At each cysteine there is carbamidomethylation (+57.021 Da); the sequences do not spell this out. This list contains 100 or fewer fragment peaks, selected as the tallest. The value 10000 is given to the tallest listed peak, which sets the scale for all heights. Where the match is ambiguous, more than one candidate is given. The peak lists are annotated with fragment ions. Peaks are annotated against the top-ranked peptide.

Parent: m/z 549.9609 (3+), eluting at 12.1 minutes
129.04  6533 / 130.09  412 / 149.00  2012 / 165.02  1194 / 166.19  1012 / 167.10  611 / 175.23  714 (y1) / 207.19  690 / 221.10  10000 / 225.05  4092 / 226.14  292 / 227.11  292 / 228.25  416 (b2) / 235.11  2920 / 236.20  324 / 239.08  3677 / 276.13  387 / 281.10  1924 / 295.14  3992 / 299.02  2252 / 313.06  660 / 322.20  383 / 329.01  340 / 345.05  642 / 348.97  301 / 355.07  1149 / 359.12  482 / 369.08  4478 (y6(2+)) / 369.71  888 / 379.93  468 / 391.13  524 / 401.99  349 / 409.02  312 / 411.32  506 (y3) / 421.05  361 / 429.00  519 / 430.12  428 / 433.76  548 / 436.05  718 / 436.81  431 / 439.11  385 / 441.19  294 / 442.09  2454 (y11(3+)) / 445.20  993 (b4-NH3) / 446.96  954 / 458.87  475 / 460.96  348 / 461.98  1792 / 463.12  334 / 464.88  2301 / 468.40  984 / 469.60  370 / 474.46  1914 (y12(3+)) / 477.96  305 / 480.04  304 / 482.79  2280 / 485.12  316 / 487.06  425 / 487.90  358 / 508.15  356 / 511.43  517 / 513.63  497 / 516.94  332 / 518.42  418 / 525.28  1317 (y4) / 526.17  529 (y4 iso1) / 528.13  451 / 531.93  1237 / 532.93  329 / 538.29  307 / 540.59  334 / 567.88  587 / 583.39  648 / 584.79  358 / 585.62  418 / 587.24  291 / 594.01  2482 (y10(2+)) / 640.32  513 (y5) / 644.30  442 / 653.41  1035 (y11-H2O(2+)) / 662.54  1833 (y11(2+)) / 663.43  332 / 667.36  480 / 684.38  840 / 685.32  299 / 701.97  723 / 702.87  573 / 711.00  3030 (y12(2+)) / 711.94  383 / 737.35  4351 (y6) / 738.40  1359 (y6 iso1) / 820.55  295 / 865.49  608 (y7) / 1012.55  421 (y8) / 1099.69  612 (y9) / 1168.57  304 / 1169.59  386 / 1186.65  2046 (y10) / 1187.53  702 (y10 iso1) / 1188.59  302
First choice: VKPHSSFKPDNHVR
Match confidence: 99%
Alternatives: none
Chemical formula: C73H114N24O20
Theoretical neutral mass: 1646.8641 Da
Mass error: -2.0 ppm
Cleavages seen: 11 of 13
Protein: Protein PRRC2C (PRRC2C, Q9Y520)
Measured neutral mass: 1646.861 Da

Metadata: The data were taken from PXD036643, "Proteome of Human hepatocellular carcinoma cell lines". Sample organism: Homo sapiens. Proteomic profiling of nine commonly used hepatocellular carcinoma cell lines, with each cell line's digest fractionated by high-pH reversed-phase chromatography into six fractions and analysed by data-dependent LC-MS/MS. The aim is a proteome overview of the cell lines and a spectral library for DIA quantification. The runs here are the six fractions of one replicate of the HCCLM3 cell line. Experimental condition: run type: fraction series; strain: HCCLM3; material: cultured cells; health: hepatocellular carcinoma; medium: DMEM with 10% fetal bovine serum; extract: whole-cell lysate tryptic peptides, high-pH reversed-phase fractionated; fraction: 5. Digestion protease: trypsin. Mass spectrometer Q Exactive HF, fragmentation HCD. Fragment m/z values are accurate only to about 0.5.